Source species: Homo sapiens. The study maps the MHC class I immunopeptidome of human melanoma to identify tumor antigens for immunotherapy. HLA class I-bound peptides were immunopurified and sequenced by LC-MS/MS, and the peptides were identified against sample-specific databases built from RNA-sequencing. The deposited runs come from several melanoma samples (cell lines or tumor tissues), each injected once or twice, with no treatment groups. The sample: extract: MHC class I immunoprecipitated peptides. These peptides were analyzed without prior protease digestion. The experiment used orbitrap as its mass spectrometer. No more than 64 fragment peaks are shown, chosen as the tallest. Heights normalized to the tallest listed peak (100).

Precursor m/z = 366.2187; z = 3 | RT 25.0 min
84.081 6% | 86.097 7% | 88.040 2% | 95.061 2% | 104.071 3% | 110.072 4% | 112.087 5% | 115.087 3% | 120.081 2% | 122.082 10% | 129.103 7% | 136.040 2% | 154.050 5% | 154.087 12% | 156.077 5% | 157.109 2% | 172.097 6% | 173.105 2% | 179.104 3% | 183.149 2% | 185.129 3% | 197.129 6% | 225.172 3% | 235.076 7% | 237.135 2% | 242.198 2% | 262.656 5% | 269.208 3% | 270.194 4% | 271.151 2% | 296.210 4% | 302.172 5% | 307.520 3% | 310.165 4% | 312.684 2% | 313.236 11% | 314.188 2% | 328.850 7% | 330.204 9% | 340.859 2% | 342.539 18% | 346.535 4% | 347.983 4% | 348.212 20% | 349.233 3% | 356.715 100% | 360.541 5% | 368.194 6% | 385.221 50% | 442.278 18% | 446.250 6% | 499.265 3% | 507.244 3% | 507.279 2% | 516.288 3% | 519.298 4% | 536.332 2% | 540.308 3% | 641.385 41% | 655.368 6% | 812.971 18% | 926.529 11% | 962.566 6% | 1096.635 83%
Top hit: RLDNRPRVA
P(correct): 95%
Chemical formula: C45H81N19O13; Precursor mass error: +7.4 ppm; Bonds covered: 4 of 8; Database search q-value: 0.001; Source protein: Protein downstream neighbor of Son (DONSON, Q9NYP3); Residues: 82-90; Measured neutral mass: 1095.634 Da; Order not fixed by the main ion series: R1-L2, P6-A9
Peaks accounted for:
86.097 immonium L/I
88.040 immonium D
112.087 immonium R-NH3
242.198 a2
270.194 b2
356.715 y6^2
360.541 prec-NH3^3
368.194 b3-NH3
385.221 b3
442.278 y4
446.250 b7-NH3^2
499.265 b4
655.368 b5
1096.635 prec